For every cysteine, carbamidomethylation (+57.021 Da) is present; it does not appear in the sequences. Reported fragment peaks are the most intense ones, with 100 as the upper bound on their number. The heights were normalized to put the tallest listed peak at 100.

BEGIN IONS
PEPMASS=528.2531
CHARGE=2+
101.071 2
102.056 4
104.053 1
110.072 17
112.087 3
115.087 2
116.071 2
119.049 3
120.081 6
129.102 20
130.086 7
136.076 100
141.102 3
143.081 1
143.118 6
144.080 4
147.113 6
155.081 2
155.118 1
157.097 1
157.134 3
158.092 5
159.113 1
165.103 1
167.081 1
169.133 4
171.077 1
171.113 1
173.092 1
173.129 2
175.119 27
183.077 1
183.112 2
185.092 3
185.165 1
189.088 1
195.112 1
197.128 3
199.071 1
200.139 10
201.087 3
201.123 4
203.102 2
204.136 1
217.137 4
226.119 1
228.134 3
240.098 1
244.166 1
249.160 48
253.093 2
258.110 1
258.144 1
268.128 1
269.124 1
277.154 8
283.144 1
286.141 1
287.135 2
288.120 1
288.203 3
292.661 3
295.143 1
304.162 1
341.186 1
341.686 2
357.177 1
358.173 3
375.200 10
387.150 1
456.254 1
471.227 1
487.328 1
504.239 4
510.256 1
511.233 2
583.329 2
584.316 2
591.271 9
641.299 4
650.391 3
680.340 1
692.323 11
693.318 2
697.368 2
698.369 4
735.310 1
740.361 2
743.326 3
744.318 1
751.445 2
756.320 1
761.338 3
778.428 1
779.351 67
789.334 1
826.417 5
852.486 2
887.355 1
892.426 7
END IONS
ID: YLSTSEAER
Assignment confidence: 99%
Modifications: none; Formula: C44H70N12O18; Calculated monoisotopic mass: 1054.4931 Da; Precursor error: -1.4 ppm; Intensity explained: 62%; Bond coverage: 8 of 8; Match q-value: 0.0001; Taxon: Neurospora crassa; Measured neutral mass: 1054.492 Da; Order taken from the database: none
Ion assignments: Imm-E = 102.056; Imm-R-NH3 = 112.087; Imm-Y = 136.076; y1-NH3 = 158.092; ST-H2O internal = 171.077; EA-CO internal = 173.092; LS-CO internal = 173.129; y1 = 175.119; EA-H2O internal = 183.077; LS-H2O internal = 183.112; ST internal = 189.088; EA internal = 201.087; LS internal = 201.123; a2 = 249.160; b2 = 277.154; y2-NH3 = 287.135; SEA internal = 288.120; y2 = 304.162; y3-NH3 = 358.173; y3 = 375.200; y4 = 504.239; y5 = 591.271; y6 = 692.323; y7-H2O = 761.338; y7 = 779.351; y8 = 892.426

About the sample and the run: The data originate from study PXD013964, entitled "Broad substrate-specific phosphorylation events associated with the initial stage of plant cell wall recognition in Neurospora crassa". This sample is of Neurospora crassa origin. Conditions of this sample: strain: FGSC 2489; genotype: wild type; medium: Vogel's salts, pre-grown on 2% sucrose; treatment: glucomannodextrins; dose: 2 mM; time: 2 minute. Proteolysis was carried out with trypsin. Tandem mass spectra were obtained on Q Exactive.